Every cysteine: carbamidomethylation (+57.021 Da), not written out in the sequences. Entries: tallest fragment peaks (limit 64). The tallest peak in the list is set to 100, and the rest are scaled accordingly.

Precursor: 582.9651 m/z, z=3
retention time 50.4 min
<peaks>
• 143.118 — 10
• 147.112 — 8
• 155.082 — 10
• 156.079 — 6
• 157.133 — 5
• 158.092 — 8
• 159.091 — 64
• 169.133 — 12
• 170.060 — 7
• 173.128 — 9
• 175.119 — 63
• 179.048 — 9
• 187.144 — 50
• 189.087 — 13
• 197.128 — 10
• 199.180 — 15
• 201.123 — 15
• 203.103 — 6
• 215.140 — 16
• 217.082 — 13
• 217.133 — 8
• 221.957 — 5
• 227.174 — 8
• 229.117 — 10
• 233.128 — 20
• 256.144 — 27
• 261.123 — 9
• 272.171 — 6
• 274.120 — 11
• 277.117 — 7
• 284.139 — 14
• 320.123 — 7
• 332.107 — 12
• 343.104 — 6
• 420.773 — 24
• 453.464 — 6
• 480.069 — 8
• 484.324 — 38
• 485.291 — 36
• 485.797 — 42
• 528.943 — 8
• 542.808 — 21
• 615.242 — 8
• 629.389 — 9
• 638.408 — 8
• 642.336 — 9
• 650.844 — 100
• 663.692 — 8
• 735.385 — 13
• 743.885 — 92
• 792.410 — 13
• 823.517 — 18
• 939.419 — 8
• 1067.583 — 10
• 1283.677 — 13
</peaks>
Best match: YPWSEDESLRPVLR
Certainty: very strong, 99%
Calculated mass: 1745.8737 Da | Precursor error: -0.1 ppm | Matched intensity: 72% | Cleavages seen: 8 of 13 | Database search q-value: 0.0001 | Observed mass: 1745.873 Da
Ion assignments: 175.119 (y1), 484.324 (y4), 420.773 (y7++), 485.291 (y8++), 542.808 (y9++), 650.844 (y11++), 743.885 (y12++), 792.410 (y13++), 261.123 (b2), 158.092 (y1-NH3), 823.517 (y7-NH3), 1067.583 (y9-NH3), 642.336 (y11-NH3++), 233.128 (a2), 169.133 (PV-CO internal), 173.128 (SL-CO internal), 189.087 (SE-CO internal), 197.128 (PV internal), 201.123 (SL internal), 217.082 (SE internal), 256.144 (PW-CO internal), 274.120 (WS internal), 284.139 (PW internal), 332.107 (SED internal), 615.242 (PWSED internal), 159.091 (imm W), 485.797 (y8++ M+1)

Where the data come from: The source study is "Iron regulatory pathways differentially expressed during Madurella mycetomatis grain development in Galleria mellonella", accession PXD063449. Species sampled: Madurella mycetomatis. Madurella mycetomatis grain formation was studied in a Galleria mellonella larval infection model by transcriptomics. Recorded for this sample: strain: MM55; material: mycelia; treatment: iron limitation; time: 7 days; medium: iron-deplete yeast nitrogen base with glucose and glutamine, pH 6.5; extract: SDS lysate, FASP tryptic digest. The digest was prepared with trypsin. Spectra from Q Exactive, fragmentation method HCD.